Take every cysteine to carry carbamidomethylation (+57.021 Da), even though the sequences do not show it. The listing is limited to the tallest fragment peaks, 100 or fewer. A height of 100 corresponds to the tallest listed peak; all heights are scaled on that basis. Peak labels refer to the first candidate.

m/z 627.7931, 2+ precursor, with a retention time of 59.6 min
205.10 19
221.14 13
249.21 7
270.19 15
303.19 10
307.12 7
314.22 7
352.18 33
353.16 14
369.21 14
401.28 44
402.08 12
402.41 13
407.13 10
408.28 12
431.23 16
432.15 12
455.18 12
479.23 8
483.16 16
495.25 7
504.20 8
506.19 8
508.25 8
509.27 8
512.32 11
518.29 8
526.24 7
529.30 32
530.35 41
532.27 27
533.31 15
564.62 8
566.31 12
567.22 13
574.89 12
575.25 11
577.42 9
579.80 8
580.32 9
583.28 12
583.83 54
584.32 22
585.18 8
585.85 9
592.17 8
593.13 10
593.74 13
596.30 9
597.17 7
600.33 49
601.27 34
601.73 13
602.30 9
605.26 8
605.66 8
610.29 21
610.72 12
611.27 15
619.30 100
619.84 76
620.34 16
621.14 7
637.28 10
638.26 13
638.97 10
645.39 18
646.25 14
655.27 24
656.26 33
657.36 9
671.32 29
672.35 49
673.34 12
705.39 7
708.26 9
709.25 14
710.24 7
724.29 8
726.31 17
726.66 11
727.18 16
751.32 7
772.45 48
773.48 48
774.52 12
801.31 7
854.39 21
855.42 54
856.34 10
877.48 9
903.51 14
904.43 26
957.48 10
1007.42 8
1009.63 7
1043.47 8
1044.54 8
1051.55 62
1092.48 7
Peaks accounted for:
600.33 → y6
772.45 → y8
401.28 → y4
352.18 → b3
529.30 → y5
671.32 → y7
655.27 → b6
584.32 → b5
854.39 → b8
205.10 → y2
726.31 → b7
483.16 → b4
903.51 → y9
221.14 → b2
566.31 → b5-H2O
583.28 → y6-NH3 or b11²⁺
455.18 → a4
512.32 → y5-NH3
637.28 → b6-H2O
708.26 → b7-H2O
585.18 → b5 13C
Proposed peptides: {"YGMMTAAKPVDA": "high, 99%"}
Molecular formula: C54H87N13O17S2
Precursor mass error: -5.4 ppm
Intensity explained: 26%
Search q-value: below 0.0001
Protein: Methyltransferase domain-containing protein (AB1Y20_019282, A0AB34JU75)
Taxon: Prymnesium parvum
Residues the ladder does not order: Y1-G2, P9-V10, D11-A12

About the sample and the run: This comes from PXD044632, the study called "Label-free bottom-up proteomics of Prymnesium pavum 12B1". Sample species: Prymnesium parvum. Conditions of this sample: strain: 12B1; material: lyophilized cell pellet; extract: tryptic peptides (urea/SDS lysate). Peptides were produced with trypsin as the protease. Spectra were acquired by CID fragmentation; the instrument was Orbitrap Fusion. Fragment tolerance: 0.5 m/z.